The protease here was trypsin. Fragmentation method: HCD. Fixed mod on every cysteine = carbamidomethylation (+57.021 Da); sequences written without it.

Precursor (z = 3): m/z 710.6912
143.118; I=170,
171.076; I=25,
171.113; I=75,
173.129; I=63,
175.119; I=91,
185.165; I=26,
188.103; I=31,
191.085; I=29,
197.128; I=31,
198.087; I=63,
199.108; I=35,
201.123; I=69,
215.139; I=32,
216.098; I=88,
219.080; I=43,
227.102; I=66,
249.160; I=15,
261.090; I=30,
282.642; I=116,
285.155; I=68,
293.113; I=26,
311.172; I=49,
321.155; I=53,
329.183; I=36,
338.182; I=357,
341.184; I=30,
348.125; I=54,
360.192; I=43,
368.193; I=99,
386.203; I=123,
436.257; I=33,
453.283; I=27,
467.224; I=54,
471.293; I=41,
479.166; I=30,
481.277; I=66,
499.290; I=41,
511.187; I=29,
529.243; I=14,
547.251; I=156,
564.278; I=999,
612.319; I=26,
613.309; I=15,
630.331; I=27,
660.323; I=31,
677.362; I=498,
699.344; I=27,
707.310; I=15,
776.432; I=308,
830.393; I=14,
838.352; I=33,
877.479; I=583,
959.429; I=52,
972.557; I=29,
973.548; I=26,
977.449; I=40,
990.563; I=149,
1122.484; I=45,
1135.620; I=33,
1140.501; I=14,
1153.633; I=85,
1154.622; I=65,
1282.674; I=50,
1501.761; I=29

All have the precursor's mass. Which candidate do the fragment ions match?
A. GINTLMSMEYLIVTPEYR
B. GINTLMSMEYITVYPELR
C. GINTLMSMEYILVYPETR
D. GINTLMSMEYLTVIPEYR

Answer: D
How many b and y ions does each candidate match? 16 for A, 14 for B, 12 for C and 18 for D.

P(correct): 99%
Marked peaks:
* 175.119 = y1
* 338.182 = y2
* 467.224 = y3
* 564.278 = y4
* 282.642 = y4++
* 677.362 = y5
* 776.432 = y6
* 877.479 = y7
* 990.563 = y8
* 1153.633 = y9
* 1282.674 = y10
* 171.113 = b2
* 285.155 = b3
* 386.203 = b4
* 499.290 = b5
* 630.331 = b6
* 977.449 = b9
* 1140.501 = b10
* 321.155 = y2-NH3
* 547.251 = y4-NH3
* 972.557 = y8-H2O
* 1135.620 = y9-H2O
* 368.193 = b4-H2O
* 481.277 = b5-H2O
* 612.319 = b6-H2O
* 613.309 = b6-NH3
* 699.344 = b7-H2O
* 830.393 = b8-H2O
* 959.429 = b9-H2O
* 143.118 = a2
* 471.293 = a5
* 173.129 = internal-TV-CO
* 188.103 = internal-NT-CO
* 191.085 = internal-MS-CO
* 197.128 = internal-TL-H2O
* 198.087 = internal-NT-H2O
* 199.108 = internal-PE-CO
* 201.123 = internal-TV
* 215.139 = internal-TL
* 216.098 = internal-NT
* 219.080 = internal-MS
* 227.102 = internal-PE
* 261.090 = internal-ME
* 293.113 = internal-EY
* 311.172 = internal-INT-H2O
* 329.183 = internal-INT
* 348.125 = internal-SME
* 479.166 = internal-MSME
* 511.187 = internal-SMEY